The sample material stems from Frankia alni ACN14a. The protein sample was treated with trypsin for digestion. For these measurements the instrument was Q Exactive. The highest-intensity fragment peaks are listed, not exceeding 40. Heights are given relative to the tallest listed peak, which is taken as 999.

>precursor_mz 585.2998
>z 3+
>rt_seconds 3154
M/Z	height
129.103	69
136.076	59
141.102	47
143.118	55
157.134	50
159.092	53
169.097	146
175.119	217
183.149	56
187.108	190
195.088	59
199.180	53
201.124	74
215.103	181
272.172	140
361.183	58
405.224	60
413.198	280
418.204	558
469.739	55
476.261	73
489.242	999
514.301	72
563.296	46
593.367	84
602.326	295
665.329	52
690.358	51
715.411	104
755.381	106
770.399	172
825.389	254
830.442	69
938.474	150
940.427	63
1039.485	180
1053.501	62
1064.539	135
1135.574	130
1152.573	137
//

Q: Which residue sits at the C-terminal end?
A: That is arginine (R).

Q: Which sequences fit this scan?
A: VDPLGHASFDLLAGGER - confident

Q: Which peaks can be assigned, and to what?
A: 175.119: y1, 187.108: a2, 195.088: internal-GH, 215.103: b2, 361.183: y3, 405.224: internal-PLGH, 418.204: y4, 476.261: internal-PLGHA, 489.242: y5, 563.296: internal-PLGHAS, 602.326: y6, 665.329: y13++, 690.358: b7, 715.411: y7, 770.399: y15++, 830.442: y8, 1039.485: b10, 1064.539: y10, 1135.574: y11, 1152.573: b11

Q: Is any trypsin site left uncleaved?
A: Missed cleavages: none.

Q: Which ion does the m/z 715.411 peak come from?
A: The peak at m/z 715.411 comes from y7, that is, the last 7 residues (LLAGGER), charge 1+.

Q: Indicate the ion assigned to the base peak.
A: The peak at m/z 489.242 is assigned to y5, which represents the last 5 residues (AGGER), charge 1+.

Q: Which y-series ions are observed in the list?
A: y1, y3, y4, y5, y6, y7, y8, y10, y11, y13 and y15.